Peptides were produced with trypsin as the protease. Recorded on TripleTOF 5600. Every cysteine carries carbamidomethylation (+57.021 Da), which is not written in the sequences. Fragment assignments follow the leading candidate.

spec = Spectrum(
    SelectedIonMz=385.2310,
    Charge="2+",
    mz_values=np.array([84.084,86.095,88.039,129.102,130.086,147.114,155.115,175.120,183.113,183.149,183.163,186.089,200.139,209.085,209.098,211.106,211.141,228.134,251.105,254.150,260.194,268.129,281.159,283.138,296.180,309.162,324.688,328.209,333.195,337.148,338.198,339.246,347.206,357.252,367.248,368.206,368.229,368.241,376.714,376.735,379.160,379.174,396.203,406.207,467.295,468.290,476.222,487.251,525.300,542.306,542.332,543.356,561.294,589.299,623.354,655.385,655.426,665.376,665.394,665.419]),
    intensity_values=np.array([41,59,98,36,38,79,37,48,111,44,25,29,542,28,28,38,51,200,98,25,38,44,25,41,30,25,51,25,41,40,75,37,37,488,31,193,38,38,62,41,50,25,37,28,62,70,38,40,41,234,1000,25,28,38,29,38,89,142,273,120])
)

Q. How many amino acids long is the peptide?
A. 7 residues in total.

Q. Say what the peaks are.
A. y1 147.114, y2 260.194, y3 357.252, y5 542.332, y6 655.426, y6^2 328.209, b2 228.134, b6 623.354, y1-18 129.102, y1-17 130.086, y4-17 468.290, y5-17 525.300, b2-17 211.106, b3-17 268.129, a2 200.139, precursor-17^2 376.714, int(GQ) 186.089, Imm-L/I 86.095

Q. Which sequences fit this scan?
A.
1. NLGQPIK | fairly high, 95%

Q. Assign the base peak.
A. The peak at m/z 542.332 belongs to y5, i.e. the last 5 residues (GQPIK), charge 1+.

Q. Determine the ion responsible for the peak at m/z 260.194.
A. That's y2 at m/z 260.194, in other words the last 2 residues (IK), charge 1+.